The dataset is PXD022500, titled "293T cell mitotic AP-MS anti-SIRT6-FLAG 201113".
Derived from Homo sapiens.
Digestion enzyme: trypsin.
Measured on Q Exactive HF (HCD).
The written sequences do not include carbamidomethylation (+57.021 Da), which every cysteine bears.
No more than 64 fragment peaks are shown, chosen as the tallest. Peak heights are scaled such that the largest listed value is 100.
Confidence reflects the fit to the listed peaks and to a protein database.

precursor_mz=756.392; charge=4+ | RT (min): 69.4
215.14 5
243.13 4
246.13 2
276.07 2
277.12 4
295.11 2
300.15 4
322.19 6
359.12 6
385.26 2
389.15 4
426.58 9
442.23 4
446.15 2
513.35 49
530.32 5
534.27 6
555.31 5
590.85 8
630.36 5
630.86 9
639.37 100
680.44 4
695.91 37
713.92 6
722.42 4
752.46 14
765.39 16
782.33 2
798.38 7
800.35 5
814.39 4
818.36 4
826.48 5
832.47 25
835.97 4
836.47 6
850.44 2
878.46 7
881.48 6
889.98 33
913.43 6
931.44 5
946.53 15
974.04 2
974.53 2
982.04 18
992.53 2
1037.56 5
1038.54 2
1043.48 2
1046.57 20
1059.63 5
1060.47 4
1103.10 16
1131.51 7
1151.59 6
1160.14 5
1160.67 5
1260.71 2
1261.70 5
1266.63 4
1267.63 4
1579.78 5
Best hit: DGN(deam)ASGTTLLEALDCILPPTRPTDKPLR
Conf.: very likely, 95%
Close rivals: n/a
Modifications: deamidation on N3 | Monoisotopic mass: 3021.5441 Da | Bonds covered: 16 of 27 | Precursor neutral mass: 3021.539 Da
Assignments: 215.14 (internal-TL) | 243.13 (internal-LE) | 276.07 (internal-DC) | 300.15 (internal-ALD) | 359.12 (b4+) | 385.26 (y3+) | 389.15 (internal-LDC) | 426.58 (y11+++) | 442.23 (internal-PTDK) | 446.15 (b5+) | 513.35 (y4+) | 555.31 (y14+++) | 590.85 (y10++) | 630.36 (y11-H2O++) | 630.86 (y11-NH3++) | 639.37 (y11++) | 695.91 (y12++) | 752.46 (y13++) | 800.35 (b9-H2O+) | 818.36 (b9+) | 826.48 (y7+) | 832.47 (y14++) | 889.98 (y15++) | 913.43 (b10-H2O+) | 931.44 (b10+) | 946.53 (y16++) | 982.04 (y17++) | 1037.56 (y18-H2O++) | 1046.57 (y18++) | 1060.47 (b11+) | 1103.10 (y19++) | 1131.51 (b12+) | 1260.71 (y22++)